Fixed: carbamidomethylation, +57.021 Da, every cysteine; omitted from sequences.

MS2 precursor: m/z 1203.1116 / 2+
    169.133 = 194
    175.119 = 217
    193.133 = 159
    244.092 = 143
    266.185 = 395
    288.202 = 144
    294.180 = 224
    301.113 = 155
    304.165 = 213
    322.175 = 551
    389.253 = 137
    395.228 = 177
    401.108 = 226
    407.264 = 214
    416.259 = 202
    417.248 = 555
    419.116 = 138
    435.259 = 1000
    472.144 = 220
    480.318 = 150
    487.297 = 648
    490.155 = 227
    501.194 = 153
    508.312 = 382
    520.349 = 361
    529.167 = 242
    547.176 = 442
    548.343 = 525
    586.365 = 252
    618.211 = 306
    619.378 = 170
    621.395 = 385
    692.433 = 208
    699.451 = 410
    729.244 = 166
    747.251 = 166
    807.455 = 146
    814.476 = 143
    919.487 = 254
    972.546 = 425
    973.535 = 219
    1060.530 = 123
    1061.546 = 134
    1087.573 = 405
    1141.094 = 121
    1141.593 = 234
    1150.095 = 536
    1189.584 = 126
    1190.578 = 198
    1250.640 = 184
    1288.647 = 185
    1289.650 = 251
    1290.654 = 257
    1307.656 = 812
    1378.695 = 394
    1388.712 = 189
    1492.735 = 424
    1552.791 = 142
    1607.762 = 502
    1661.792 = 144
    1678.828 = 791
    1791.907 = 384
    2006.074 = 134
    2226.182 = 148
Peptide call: [+42.0106]-M[+15.9949]LPTIIADNAGYDSADLVAQLR
Posterior probability: 90%
Chemical formula: C104H169N27O36S; Calculated monoisotopic mass: 2404.1944 Da; Precursor mass error: +5.9 ppm; Taxon: Homo sapiens; Observed mass: 2404.209 Da
What each peak is: 175.119 [y1], 288.202 [y2], 301.113 [internal ADN], 416.259 [y3], 487.297 [y4], 586.365 [y5], 699.451 [y6], 814.476 [y7], 972.546 [y9], 1087.573 [y10], 1250.640 [y11], 1289.650 [y12-H2O], 1290.654 [y12-H2O 13C], 1307.656 [y12], 1378.695 [y13], 1492.735 [y14], 1607.762 [y15]

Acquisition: Material from Homo sapiens was analysed. Primary human proximal tubular epithelial cells treated with hormones; lysates mixed with heavy SILAC spike-in standard, digested, fractionated (about 9 fractions per sample), analysed by LC-MS/MS on a Q Exactive. Sample conditions: material: primary proximal tubular epithelial cells; method: SILAC spike-in (heavy reference), Q Exactive. Fragmentation was carried out by HCD.